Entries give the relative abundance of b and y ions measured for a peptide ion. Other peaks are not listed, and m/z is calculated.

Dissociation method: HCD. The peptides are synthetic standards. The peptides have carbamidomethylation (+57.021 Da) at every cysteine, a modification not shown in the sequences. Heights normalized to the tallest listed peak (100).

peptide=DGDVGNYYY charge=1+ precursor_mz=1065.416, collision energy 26
  173.056	1 b2+
  182.081	1 y1+
  288.083	21 b3+
  345.145	16 y2+
  387.151	11 b4+
  444.173	9 b5+
  508.208	7 y3+
  558.215	29 b6+
  679.272	4 y5+
  721.279	100 b7+
  778.341	5 y6+
  884.342	30 b8+

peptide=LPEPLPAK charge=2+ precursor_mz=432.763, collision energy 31
  147.113	28 y1+
  211.144	15 b2+
  218.150	4 y2+
  263.173	3 y5++
  315.203	40 y3+
  340.187	4 b3+
  376.221	100 y7++
  428.287	3 y4+
  437.239	8 b4+
  525.340	71 y5+
  654.382	11 y6+
  751.435	27 y7+

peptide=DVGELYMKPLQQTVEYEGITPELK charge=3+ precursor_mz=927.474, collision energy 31
  147.113	20 y1+
  215.103	49 b2+
  260.197	34 y2+
  272.124	28 b3+
  401.167	31 b4+
  486.292	100 y4+
  514.251	34 b5+
  587.340	46 y5+
  677.314	34 b6+
  757.445	62 y7+
  886.488	28 y8+
  1049.551	49 y9+
  1178.594	49 y10+
  1277.662	25 y11+
  1378.710	16 y12+

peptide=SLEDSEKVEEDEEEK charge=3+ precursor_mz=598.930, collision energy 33
  147.113	73 y1+
  201.123	100 b2+
  276.155	40 y2+
  405.198	18 y3+
  534.241	32 y4+
  649.268	26 y5+
  675.799	37 y11++
  733.312	75 y12++
  778.310	29 y6+
  797.834	96 y13++
  907.353	71 y7+
  1006.421	60 y8+
  1134.516	14 y9+

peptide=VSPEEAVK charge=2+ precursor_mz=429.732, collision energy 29
  147.113	5 y1+
  187.108	23 b2+
  246.181	2 y2+
  317.218	4 y3+
  336.682	100 y6++
  380.198	9 y7++
  446.261	8 y4+
  575.304	12 y5+
  613.283	1 b6+
  672.356	70 y6+
  759.388	17 y7+

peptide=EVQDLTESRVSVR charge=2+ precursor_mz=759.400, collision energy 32
  175.119	28 y1+
  229.118	5 b2+
  274.187	2 y2+
  352.214	13 y6++
  357.177	4 b3+
  361.219	7 y3+
  460.288	8 y4+
  467.259	5 y8++
  472.204	7 b4+
  523.801	100 y9++
  581.315	8 y10++
  585.288	4 b5+
  645.344	10 y11++
  694.878	31 y12++
  703.421	11 y6+
  832.464	1 y7+
  933.511	2 y8+
  1046.595	2 y9+
  1058.511	2 b9+
  1161.622	1 y10+
  1244.612	2 b11+
  1343.680	11 b12+

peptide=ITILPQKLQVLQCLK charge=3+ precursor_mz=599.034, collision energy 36
  147.113	17 y1+
  215.139	90 b2+
  260.197	13 y2+
  328.223	16 b3+
  331.189	1 y5++
  420.228	37 y3+
  441.307	4 b4+
  454.302	3 b8++
  548.286	28 y4+
  565.342	23 y9++
  629.371	7 y10++
  661.370	47 y5+
  666.419	2 b6+
  677.897	100 y11++
  734.439	16 y12++
  760.439	32 y6+
  790.981	1 y13++
  794.513	1 b7+
  841.505	3 y14++
  888.497	30 y7+
  907.598	1 b8+
  1001.581	46 y8+
  1035.656	1 b9+
  1129.676	34 y9+
  1257.735	6 y10+
  1354.787	16 y11+
  1467.872	1 y12+

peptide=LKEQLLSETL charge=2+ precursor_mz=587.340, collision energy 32
  132.102	52 y1+
  233.150	100 y2+
  242.186	17 b2+
  362.192	4 y3+
  363.231	1 b6++
  371.229	6 b3+
  406.747	1 b7++
  449.224	5 y4+
  471.269	3 b8++
  499.287	20 b4+
  521.793	7 b9++
  530.798	3 y9++
  562.308	4 y5+
  612.372	31 b5+
  675.392	2 y6+
  725.456	43 b6+
  812.488	16 b7+
  941.530	34 b8+
  1042.578	19 b9+
  1060.589	6 y9+

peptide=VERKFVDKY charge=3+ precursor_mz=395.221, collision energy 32
  182.081	69 y1+
  229.118	11 b2+
  257.161	3 b4++
  310.176	57 y2+
  330.695	41 b5++
  380.229	16 b6++
  385.219	17 b3+
  425.203	43 y3+
  437.743	29 b7++
  478.272	30 y7++
  501.790	34 b8++
  513.314	60 b4+
  524.271	26 y4+
  542.793	100 y8++
  660.383	61 b5+
  671.340	8 y5+
  759.451	28 b6+
  799.435	2 y6+
  874.478	45 b7+

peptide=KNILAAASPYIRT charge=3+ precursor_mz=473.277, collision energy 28
  120.066	2 y1+
  243.145	1 b2+
  270.679	1 b5++
  276.167	3 y2+
  276.661	2 y4++
  306.197	6 b6++
  325.187	93 y5++
  341.716	4 b7++
  356.229	3 b3+
  368.703	16 y6++
  385.232	5 b8++
  389.251	16 y3+
  433.758	1 b9++
  469.313	5 b4+
  540.350	21 b5+
  552.314	32 y4+
  611.388	41 b6+
  649.367	100 y5+
  682.425	37 b7+
  736.399	17 y6+
  769.457	10 b8+
  807.436	4 y7+
  878.473	1 y8+
  949.510	1 y9+
  1029.573	1 b10+